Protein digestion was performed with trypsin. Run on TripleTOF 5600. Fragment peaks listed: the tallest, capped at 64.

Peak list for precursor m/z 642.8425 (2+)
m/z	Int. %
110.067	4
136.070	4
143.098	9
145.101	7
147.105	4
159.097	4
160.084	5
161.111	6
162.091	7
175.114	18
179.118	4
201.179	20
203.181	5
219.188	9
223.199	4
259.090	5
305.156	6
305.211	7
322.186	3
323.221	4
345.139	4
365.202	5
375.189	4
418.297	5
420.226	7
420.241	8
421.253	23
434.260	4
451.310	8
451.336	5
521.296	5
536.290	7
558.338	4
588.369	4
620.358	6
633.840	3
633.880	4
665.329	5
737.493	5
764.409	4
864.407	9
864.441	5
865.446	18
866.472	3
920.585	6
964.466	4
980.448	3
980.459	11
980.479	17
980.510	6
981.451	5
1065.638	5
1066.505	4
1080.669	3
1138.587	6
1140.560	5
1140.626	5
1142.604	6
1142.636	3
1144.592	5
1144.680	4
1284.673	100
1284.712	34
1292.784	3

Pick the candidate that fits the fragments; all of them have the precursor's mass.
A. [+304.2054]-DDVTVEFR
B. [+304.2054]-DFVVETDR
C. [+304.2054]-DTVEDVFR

C, [+304.2054]-DTVEDVFR. Matched fragment ions of the b and y series: 3 for A, 2 for B and 10 for C.

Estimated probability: 0.99
Marked peaks: 305.156 (y2-NH3+) | 322.186 (y2+) | 420.241 (b1+) | 421.253 (y3+) | 521.296 (b2+) | 536.290 (y4+) | 620.358 (b3+) | 633.840 (precursor-H2O++) | 665.329 (y5+) | 764.409 (y6+) | 864.441 (b5+) | 865.446 (y7+) | 1284.673 (precursor+)